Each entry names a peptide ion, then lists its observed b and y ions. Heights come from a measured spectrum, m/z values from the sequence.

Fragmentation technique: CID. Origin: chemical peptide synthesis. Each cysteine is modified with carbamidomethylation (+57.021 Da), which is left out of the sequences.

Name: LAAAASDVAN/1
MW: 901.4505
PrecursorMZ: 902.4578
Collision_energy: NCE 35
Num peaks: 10
398.240 6 b5
485.272 2 b6
505.225 5 y5
576.262 5 y6
600.299 15 b7
647.299 11 y7
699.367 96 b8
718.337 4 y8
770.404 100 b9
789.374 2 y9

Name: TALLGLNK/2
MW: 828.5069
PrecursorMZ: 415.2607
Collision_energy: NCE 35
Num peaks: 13
173.092 35 b2
261.156 2 y2
286.176 26 b3
329.218 10 y6++
374.240 3 y3
399.260 19 b4
431.261 47 y4
456.282 2 b5
544.345 45 y5
569.366 4 b6
657.429 100 y6
683.409 2 b7
728.466 3 y7

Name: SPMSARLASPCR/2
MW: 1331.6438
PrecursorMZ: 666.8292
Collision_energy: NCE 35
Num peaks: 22
316.133 10 b3
335.150 3 y2
372.197 13 b7++
403.165 7 b4
430.232 7 y7++
432.202 47 y3
465.751 17 y8++
474.202 7 b5
499.758 7 b10++
509.267 23 y9++
519.234 60 y4
574.787 17 y10++
579.773 17 b11++
590.271 53 y5
623.313 27 y11++
630.303 83 b6
703.356 73 y6
743.387 10 b7
814.424 63 b8
901.456 100 b9
1017.526 7 y9
1158.539 40 b11

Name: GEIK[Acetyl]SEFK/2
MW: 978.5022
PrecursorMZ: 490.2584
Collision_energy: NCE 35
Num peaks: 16
147.113 3 y1
187.071 15 b2
294.181 19 y2
300.155 15 b3
343.671 2 b6++
397.226 100 y6++
417.206 1 b7++
423.224 6 y3
461.748 32 y7++
470.261 32 b4
510.256 51 y4
557.293 4 b5
680.361 67 y5
686.336 11 b6
793.445 43 y6
833.404 16 b7

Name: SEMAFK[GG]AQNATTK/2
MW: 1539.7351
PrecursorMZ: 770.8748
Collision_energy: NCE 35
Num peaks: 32
217.082 2 b2
248.160 4 y2
331.677 3 y6++
348.122 14 b3
349.208 19 y3
367.196 2 y7++
419.159 19 b4
420.245 15 y4
440.205 2 b7++
488.265 6 y8++
504.234 2 b8++
534.288 27 y5
561.799 36 y9++
566.228 13 b5
597.317 22 y10++
647.298 2 b11++
662.347 42 y6
662.838 72 y11++
697.822 6 b12++
727.359 7 y12++
733.384 100 y7
808.366 38 b6
879.403 22 b7
975.522 56 y8
1007.461 17 b8
1121.504 13 b9
1122.590 53 y9
1192.542 10 b10
1193.627 21 y10
1293.589 7 b11
1324.668 3 y11
1394.637 6 b12

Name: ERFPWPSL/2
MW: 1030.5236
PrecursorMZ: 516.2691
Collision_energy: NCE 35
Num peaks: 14
219.134 4 y2
286.151 4 b2
316.187 92 y3
358.679 2 b5++
407.206 29 b6++
433.219 8 b3
450.722 26 b7++
451.748 9 y7++
502.266 5 y4
530.272 4 b4
599.319 5 y5
716.352 100 b5
746.387 4 y6
900.436 6 b7

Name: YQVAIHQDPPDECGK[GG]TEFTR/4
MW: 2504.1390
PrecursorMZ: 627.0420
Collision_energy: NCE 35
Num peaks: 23
276.167 1 y2
292.129 11 b2
391.198 2 b3
420.722 1 b7++
423.235 2 y3
476.746 1 y7++
478.235 5 b8++
517.568 3 y12+++
552.278 2 y4
556.761 3 y8++
598.597 4 y14+++
618.281 9 b15+++
644.283 4 y15+++
653.325 4 y5
681.978 3 y16+++
705.657 20 y17+++
727.322 3 y11++
738.680 100 y18+++
775.849 33 y12++
781.366 4 y19+++
833.362 1 y13++
952.485 1 y7
955.463 2 b8